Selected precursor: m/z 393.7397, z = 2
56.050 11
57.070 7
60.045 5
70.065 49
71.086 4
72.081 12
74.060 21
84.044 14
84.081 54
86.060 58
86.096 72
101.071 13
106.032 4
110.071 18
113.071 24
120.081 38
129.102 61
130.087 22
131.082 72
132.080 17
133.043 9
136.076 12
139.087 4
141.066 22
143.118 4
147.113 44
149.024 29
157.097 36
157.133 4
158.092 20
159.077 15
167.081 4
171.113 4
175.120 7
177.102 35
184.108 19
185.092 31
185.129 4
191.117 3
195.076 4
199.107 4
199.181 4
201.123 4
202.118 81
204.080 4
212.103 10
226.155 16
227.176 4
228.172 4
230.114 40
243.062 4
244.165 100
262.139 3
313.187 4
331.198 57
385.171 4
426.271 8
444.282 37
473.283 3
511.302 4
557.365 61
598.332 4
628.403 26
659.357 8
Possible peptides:
#1 [Carbamidomethyl]-TAIISPK: 0.85
Mods: carbamidomethylation on the N-terminus; Elemental formula: C35H63N9O11; Matched intensity: 68%; Cleavages seen: 6 of 6; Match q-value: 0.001; From protein: Acyl-[acyl-carrier-protein]--UDP-N-acetylglucosamine O-acyltransferase (lpxA, O25927); Residues: 7-13; Taxon: Helicobacter pylori; Precursor neutral mass: 785.465 Da
Explained peaks: 244.165 -> y_2 | 202.118 -> a_2 | 86.096 -> immonium L/I | 131.082 -> a_1 | 557.365 -> y_5 | 129.102 -> y_1-H2O | 331.198 -> y_3 | 84.081 -> immonium K-NH3 | 70.065 -> immonium P | 147.113 -> y_1 | 230.114 -> b_2 | 444.282 -> y_4 | 157.097 -> int. SP-CO | 185.092 -> int. SP | 628.403 -> y_6 | 130.087 -> y_1-NH3 | 74.060 -> immonium T | 226.155 -> y_2-H2O | 159.077 -> b_1 | 212.103 -> b_2-H2O | 426.271 -> y_4-H2O | 60.045 -> immonium S | 167.081 -> int. SP-H2O | 227.176 -> int. II | 157.133 -> int. AI-CO | 185.129 -> int. AI | 199.181 -> int. II-CO | 313.187 -> y_3-H2O | 201.123 -> int. IS

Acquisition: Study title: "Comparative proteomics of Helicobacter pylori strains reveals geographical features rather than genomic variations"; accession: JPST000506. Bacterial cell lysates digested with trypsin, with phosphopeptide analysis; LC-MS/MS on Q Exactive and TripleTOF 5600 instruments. Sample details: organism: Helicobacter pylori. Enzymatic digestion was performed using trypsin.